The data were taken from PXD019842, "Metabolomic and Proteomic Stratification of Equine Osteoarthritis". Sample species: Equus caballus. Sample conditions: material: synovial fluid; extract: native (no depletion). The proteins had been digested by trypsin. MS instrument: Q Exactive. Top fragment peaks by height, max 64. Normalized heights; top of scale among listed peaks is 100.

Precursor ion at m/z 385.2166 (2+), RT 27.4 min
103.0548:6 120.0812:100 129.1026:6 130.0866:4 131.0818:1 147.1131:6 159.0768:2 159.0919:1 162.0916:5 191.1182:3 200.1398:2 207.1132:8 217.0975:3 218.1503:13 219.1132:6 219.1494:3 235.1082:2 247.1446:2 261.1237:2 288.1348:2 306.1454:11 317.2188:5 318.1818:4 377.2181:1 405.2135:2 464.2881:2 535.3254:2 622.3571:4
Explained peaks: 120.0812 imm(F); 218.1503 y2; 306.1454 b3; 207.1132 a2; 147.1131 y1; 219.1132 int. AF; 129.1026 y1-H2O; 317.2188 y3; 622.3571 y6; 130.0866 y1-NH3; 318.1818 int. AFV; 217.0975 b2-H2O; 219.1494 int. FV-CO; 191.1182 int. AF-CO; 247.1446 int. FV; 405.2135 int. SAFV; 535.3254 y5; 464.2881 y4; 200.1398 y2-H2O; 159.0768 int. SA; 288.1348 b3-H2O; 235.1082 b2; 131.0818 int. SA-CO
Top hit: FSAFVAK (0.99)
Modified residues: none
Calculated monoisotopic mass: 768.4170 Da
Backbone bonds with an ion: 6 of 6
Precursor neutral mass: 768.419 Da